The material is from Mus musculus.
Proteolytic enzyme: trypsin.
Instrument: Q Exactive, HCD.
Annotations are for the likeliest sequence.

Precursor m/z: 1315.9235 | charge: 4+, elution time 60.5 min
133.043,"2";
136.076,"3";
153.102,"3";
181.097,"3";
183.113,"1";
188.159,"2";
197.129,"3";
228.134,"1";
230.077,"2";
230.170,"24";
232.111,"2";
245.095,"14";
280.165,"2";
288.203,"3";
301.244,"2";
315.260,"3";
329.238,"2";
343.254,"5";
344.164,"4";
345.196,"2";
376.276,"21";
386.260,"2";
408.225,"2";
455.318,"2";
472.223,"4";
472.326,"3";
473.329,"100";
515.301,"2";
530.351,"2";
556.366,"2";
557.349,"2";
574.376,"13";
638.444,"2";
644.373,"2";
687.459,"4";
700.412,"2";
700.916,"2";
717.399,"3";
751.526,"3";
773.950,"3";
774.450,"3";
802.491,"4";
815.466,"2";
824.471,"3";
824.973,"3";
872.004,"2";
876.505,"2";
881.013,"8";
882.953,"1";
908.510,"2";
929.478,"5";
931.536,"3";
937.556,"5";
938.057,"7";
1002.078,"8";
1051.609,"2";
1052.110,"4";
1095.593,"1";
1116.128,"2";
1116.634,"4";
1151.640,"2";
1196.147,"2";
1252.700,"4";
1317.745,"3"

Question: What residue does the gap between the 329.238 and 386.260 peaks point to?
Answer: A difference of 57.022 is observed; it matches glycine (G), residue mass 57.021.

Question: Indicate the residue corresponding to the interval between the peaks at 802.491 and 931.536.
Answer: The distance between the peaks is 129.045, which fits the residue mass of glutamate (E), 129.043.

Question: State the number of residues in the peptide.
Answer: Residue count: 40.

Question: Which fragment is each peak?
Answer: 376.276 is y1+, 473.329 is y2+, 574.376 is y3+, 687.459 is y4+, 802.491 is y5+, 931.536 is y6+, 329.238 is b1+, 386.260 is b2+, 515.301 is b3+, 717.399 is b5+, 929.478 is b7+, 700.412 is b9++, 773.950 is b10++, 824.471 is b11++, 881.013 is b12++, 937.556 is b13++, 1002.078 is b14++, 1051.609 is b15++, 1116.128 is b16++, 1196.147 is b17++, 1252.700 is b18++, 455.318 is y2-H2O+, 556.366 is y3-H2O+, 557.349 is y3-NH3+, 815.466 is b11-H2O++, 872.004 is b12-H2O++, 301.244 is a1+, 228.134 is internal-VQ, 230.077 is internal-ND, 245.095 is internal-PM[Oxidation], 344.164 is internal-PM[Oxidation]V, 472.223 is internal-PM[Oxidation]VQ, 133.043 is imm C(cam), 136.076 is imm Y, 230.170 is tag ion, 700.916 is b9++ isotope, 774.450 is b10++ isotope, 824.973 is b11++ isotope, 938.057 is b13++ isotope, 1052.110 is b15++ isotope, 1116.634 is b16++ isotope

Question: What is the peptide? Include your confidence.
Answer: [TMT6plex]-VGETTPDK[TMT6plex]LFTLIEVEC[Carbamidomethyl]LGAC[Carbamidomethyl]VNAPM[Oxidation]VQINDNYYEDLTPK[TMT6plex]
ID confidence: very high

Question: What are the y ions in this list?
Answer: y1, y2, y3, y4, y5 and y6.

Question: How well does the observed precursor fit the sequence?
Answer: With a calculated m/z of 1315.9232, the error comes to +0.2 ppm.

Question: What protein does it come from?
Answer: NADH dehydrogenase [ubiquinone] flavoprotein 2, mitochondrial (Ndufv2, Q9D6J6), residues 159 to 198.

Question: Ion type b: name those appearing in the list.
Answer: b1, b2, b3, b5, b7, b9, b10, b11, b12, b13, b14, b15, b16, b17 and b18.